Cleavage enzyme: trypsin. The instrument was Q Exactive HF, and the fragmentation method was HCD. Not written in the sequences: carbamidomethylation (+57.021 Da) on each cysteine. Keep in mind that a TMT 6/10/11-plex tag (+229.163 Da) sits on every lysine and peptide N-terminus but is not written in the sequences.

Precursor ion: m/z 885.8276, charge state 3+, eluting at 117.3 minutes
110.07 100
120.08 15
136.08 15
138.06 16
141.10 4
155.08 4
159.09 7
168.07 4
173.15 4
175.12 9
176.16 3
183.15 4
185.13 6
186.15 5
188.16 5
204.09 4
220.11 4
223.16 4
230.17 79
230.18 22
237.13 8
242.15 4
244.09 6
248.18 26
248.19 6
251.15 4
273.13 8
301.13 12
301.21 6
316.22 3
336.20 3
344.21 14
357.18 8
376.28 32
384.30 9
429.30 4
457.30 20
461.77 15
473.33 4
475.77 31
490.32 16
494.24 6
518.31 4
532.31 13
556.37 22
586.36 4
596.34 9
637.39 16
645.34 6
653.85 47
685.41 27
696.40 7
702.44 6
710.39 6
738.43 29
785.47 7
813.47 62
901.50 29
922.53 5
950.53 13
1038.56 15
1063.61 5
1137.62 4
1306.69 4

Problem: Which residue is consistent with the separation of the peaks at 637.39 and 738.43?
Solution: Difference 101.04, in line with threonine (T) (residue mass 101.05).

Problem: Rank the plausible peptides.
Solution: NLVEQHIQDIVVHYTFNK
Estimated confidence: firm

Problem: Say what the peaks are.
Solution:
- 376.28: y1
- 490.32: y2
- 637.39: y3
- 738.43: y4
- 901.50: y5
- 1038.56: y6
- 1137.62: y7
- 344.21: b1
- 457.30: b2
- 556.37: b3
- 685.41: b4
- 813.47: b5
- 950.53: b6
- 475.77: b6++
- 1063.61: b7
- 532.31: b7++
- 596.34: b8++
- 1306.69: b9
- 653.85: b9++
- 710.39: b10++
- 645.34: b9-NH3++
- 316.22: a1
- 429.30: a2
- 785.47: a5
- 922.53: a6
- 223.16: int(HI-CO)
- 237.13: int(VH)
- 242.15: int(IQ)
- 244.09: int(QD)
- 251.15: int(HI)
- 273.13: int(HY-CO)
- 301.13: int(HY)
- 336.20: int(VVH)
- 357.18: int(VEQ)
- 494.24: int(VEQH)
- 110.07: Imm-H
- 120.08: Imm-F
- 136.08: Imm-Y
- 230.17: whole tag

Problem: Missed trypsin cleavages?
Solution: It has none.

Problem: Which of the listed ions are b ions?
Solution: b1, b2, b3, b4, b5, b6, b7, b8, b9 and b10.

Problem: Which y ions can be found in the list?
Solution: y1, y2, y3, y4, y5, y6 and y7.

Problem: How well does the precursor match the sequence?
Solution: Since the calculated m/z is 885.8268, the error works out to +0.9 ppm.